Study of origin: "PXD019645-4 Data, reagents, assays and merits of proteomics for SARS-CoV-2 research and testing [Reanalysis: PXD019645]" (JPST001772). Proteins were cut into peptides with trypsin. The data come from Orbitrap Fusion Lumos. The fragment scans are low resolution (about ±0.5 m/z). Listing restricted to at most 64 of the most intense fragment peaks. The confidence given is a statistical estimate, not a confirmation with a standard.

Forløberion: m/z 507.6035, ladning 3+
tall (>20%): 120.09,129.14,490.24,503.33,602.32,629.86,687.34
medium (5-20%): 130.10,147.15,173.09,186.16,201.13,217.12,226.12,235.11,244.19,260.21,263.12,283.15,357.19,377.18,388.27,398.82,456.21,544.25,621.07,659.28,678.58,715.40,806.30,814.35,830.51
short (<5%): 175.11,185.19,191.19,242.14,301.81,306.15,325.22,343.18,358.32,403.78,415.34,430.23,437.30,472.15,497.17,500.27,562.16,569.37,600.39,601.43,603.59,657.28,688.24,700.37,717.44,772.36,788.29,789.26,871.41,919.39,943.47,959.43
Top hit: FDGKNEDLVDKIK
How sure: secure
Other contenders: none close
PTMs: none; Bonds covered: 10 of 12; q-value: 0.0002; Neutral mass: 1519.789 Da; Order not fixed by the main ion series: K4-E6
Matched peaks: immonium F = 120.09 | y1-H2O = 129.14 | y1 = 147.15 | a2 = 235.11 | y2 = 260.21 | b2 = 263.12 | y3 = 388.27 | b7²⁺ = 403.78 | b4-H2O = 430.23 | y4 = 503.33 | b5-H2O = 544.25 | y10²⁺ = 601.43 | y5 = 602.32 | y11²⁺ = 629.86 | y12²⁺ = 687.34 | y6 = 715.40 | b7-H2O = 788.29 | b7 = 806.30 | y7 = 830.51 | b8 = 919.39